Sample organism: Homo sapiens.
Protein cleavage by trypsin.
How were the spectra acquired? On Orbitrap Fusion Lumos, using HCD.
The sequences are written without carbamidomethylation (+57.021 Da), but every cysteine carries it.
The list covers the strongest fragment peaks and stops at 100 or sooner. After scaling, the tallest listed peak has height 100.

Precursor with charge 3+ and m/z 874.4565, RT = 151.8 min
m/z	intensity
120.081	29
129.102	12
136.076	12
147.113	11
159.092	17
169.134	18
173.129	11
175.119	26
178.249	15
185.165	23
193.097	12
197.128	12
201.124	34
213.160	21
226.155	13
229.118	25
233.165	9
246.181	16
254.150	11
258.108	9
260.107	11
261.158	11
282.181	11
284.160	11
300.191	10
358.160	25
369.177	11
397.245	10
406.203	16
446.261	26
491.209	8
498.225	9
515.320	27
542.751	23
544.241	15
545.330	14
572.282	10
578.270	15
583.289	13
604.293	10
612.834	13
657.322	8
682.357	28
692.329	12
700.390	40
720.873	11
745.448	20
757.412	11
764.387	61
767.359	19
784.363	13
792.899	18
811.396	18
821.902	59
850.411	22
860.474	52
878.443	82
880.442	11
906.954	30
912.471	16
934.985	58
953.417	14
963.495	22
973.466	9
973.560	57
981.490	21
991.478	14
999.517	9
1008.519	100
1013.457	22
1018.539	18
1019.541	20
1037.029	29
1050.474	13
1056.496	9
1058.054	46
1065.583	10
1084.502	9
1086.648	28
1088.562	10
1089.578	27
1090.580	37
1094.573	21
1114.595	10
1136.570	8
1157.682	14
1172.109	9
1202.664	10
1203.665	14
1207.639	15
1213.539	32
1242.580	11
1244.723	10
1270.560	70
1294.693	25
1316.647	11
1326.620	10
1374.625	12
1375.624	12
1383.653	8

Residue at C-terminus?
K (lysine).

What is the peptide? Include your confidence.
LVSLETSCTPSTTSAILDSLVAEVK - high, 99%

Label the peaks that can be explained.
| m/z | ion |
|---|---|
| 129.102 | y1-H2O+ |
| 147.113 | y1+ |
| 185.165 | a2+ |
| 213.160 | b2+ |
| 246.181 | y2+ |
| 282.181 | b3-H2O+ |
| 300.191 | b3+ |
| 446.261 | y4+ |
| 545.330 | y5+ |
| 745.448 | y7+ |
| 860.474 | y8+ |
| 973.466 | b9-H2O+ |
| 973.560 | y9+ |
| 981.490 | y19-NH3++ |
| 991.478 | b9+ |
| 1086.648 | y10+ |
| 1157.682 | y11+ |